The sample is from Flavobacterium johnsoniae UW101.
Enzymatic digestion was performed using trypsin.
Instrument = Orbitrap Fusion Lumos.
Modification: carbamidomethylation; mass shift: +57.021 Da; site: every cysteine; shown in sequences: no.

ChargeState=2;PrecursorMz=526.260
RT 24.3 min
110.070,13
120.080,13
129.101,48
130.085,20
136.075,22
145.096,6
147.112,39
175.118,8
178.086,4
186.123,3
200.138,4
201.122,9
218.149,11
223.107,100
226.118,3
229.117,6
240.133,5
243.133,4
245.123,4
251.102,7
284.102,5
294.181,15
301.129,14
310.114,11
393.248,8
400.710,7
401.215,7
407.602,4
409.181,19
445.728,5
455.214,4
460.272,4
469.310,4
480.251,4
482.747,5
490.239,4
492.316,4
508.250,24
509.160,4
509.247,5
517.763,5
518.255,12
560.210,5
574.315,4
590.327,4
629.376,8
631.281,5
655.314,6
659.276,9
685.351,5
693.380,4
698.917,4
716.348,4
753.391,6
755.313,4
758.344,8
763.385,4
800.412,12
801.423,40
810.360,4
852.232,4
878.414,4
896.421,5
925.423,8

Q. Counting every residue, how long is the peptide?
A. Residues: 9.

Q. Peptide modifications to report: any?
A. None.

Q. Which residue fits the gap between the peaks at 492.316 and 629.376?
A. The interval measures 137.060 and matches histidine (H), residue mass 137.059.

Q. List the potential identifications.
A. SYGDHVVFK
Posterior probability: 0.99

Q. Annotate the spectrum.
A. {"223.107": "a2", "129.101": "y1-H2O", "801.423": "y7", "147.112": "y1", "136.075": "immonium Y", "130.085": "y1-NH3", "409.181": "int GDHV", "294.181": "y2", "110.070": "immonium H", "120.080": "immonium F", "310.114": "int GDH", "659.276": "b6", "758.344": "b7", "393.248": "y3", "629.376": "y5", "401.215": "y7++", "251.102": "b2", "631.281": "a6", "560.210": "b5", "482.747": "y8++", "492.316": "y4"}

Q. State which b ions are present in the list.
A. b2, b5, b6 and b7.

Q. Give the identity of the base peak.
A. m/z 223.107 corresponds to a2, i.e. the first 2 residues (SY), charge 1+, minus CO.